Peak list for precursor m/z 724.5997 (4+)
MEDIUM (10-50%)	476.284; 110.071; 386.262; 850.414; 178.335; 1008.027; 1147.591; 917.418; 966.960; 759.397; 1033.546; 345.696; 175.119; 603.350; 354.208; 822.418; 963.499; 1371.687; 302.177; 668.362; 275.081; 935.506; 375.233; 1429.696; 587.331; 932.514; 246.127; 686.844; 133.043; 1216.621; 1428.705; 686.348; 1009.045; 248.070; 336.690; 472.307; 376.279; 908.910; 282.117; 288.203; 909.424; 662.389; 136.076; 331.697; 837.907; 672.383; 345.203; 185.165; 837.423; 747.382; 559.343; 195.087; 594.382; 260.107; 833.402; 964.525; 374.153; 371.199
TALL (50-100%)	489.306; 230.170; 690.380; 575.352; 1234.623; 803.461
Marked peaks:
175.119: y1+
288.203: y2+
375.233: y3+
476.284: y4+
575.352: y5+
803.461: y7+
932.514: y8+
1033.546: y9+
1147.591: y10+
1234.623: y11+
1371.687: y12+
686.348: y12++
1428.705: y13+
917.418: y16++
966.960: y17++
489.306: b2+
603.350: b3+
302.177: b3++
690.380: b4+
345.696: b4++
850.414: b5+
963.499: b6+
1216.621: y11-H2O+
908.910: y16-NH3++
336.690: b4-H2O++
662.389: a4+
822.418: a5+
935.506: a6+
195.087: internal GH
248.070: internal SC[Carbamidomethyl]
260.107: internal VC[Carbamidomethyl]
275.081: internal C[Carbamidomethyl]N
472.307: internal K[TMT6plex]N
559.343: internal K[TMT6plex]NS
110.071: imm(H)
133.043: imm(C(cam))
230.170: whole tag
686.844: y12++ 13C
Ranked matches: {"MK[TMT6plex]NSC[Carbamidomethyl]IVC[Carbamidomethyl]NMGHSNTEIDVTSLR": "99%"}
PTMs: a TMT 6/10/11-plex tag on K2, carbamidomethylation on C5 and carbamidomethylation on C8; Calculated mass: 2894.3710 Da; Cleavages seen: 18 of 22; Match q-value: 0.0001; Protein: S-adenosylhomocysteine hydrolase-like protein 1 (AHCYL1, O43865); Taxon: Homo sapiens; Stretches of unproven order: M1-K2, C8-M10, I17-D18

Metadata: Sample species: Homo sapiens. The sample: material: cultured cells. Cleaved with trypsin. Instrument and fragmentation method: Orbitrap Fusion Lumos, HCD.